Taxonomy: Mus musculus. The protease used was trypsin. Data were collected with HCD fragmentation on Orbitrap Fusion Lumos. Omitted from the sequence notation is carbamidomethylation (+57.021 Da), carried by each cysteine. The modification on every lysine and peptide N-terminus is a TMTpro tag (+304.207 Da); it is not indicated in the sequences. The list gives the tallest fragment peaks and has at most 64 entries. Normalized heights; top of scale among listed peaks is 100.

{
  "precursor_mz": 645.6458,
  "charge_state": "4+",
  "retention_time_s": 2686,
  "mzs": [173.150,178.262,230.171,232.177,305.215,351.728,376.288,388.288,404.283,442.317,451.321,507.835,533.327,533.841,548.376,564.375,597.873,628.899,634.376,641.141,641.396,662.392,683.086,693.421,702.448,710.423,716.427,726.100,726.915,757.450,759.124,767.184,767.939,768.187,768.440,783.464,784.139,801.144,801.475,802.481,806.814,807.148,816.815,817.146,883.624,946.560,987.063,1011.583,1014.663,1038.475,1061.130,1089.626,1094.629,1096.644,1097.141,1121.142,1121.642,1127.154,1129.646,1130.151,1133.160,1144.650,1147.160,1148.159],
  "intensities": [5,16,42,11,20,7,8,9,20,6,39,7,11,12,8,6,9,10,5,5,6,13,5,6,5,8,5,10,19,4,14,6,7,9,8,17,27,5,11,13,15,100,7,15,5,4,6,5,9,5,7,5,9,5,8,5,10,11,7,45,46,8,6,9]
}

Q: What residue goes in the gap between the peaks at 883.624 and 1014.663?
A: The residue mass of methionine (M) is 131.040, which matches the gap of 131.039.

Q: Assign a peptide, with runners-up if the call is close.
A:
- VETKQEEIMKK | very strong

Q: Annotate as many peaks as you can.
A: y1 (451.321), cleaved tag (305.215), b1 (404.283), b7++ (726.915), b8++ (783.464), b6++ (662.392), b4++ (533.841), b2 (533.327), y10+++ (726.100), y5++ (628.899), b5++ (597.873), y3 (1014.663), a1 (376.288), b10+++ (710.423), y3++ (507.835), y6++ (693.421), y4++ (564.375), y2++ (442.317), prec-H2O++++ 13C (641.396), b3 (634.376), y2 (883.624), prec-H2O++++ (641.141), y9+++ (683.086), y7++ (757.450)